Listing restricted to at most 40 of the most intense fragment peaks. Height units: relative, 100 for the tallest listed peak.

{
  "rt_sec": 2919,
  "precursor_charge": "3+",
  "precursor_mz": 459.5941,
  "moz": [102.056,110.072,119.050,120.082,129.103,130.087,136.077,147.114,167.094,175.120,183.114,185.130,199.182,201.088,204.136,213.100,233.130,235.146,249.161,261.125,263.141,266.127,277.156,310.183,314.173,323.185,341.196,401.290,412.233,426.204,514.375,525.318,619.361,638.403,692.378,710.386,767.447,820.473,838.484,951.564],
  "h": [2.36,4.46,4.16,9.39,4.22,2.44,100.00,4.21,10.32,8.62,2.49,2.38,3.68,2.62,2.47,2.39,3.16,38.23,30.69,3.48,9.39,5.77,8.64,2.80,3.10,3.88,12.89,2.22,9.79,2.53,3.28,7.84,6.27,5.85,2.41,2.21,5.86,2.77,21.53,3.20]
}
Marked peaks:
m/z 147.114: y1 +K
m/z 341.196: y2 +H(+57.02)
m/z 412.233: y3 +A
m/z 525.318: y4 +L
m/z 638.403: y5 +L
m/z 767.447: y6 +E
m/z 838.484: y7 +A
m/z 951.564: y8 +I
m/z 263.141: b2 +YV
m/z 426.204: b3 +Y
m/z 129.103: y1-H2O
m/z 130.087: y1-NH3
m/z 323.185: y2-H2O
m/z 820.473: y7-H2O
m/z 235.146: a2
m/z 185.130: IA internal
m/z 201.088: AE internal
m/z 249.161: YI-CO internal
m/z 266.127: AH(+57.02) internal
m/z 277.156: YI internal
m/z 314.173: IAE internal
m/z 102.056: immonium E
m/z 110.072: immonium H
m/z 136.077: immonium Y
Candidate: YVYIAELLAH(+57.02)K (medium, 75%)

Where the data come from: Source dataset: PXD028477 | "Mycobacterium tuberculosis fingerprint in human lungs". Species in the dataset: Homo sapiens and Mycobacterium tuberculosis H37Rv. Proof-of-concept study testing whether pulmonary tuberculosis can be diagnosed from exhaled breath condensate (EBC) by detecting Mycobacterium tuberculosis lipids, lipoarabinomannan and proteins. Label-free proteomics compared individual EBCs from smear-positive adult TB patients and culture- or smear-positive children with healthy adults, healthy children and adults with bacterial pneumonia, and followed some children during anti-TB treatment. Recorded for this sample: material: exhaled breath condensate; extract: total protein, trypsin digest. Proteolysis: trypsin. The experiment used Q Exactive HF-X as its mass spectrometer.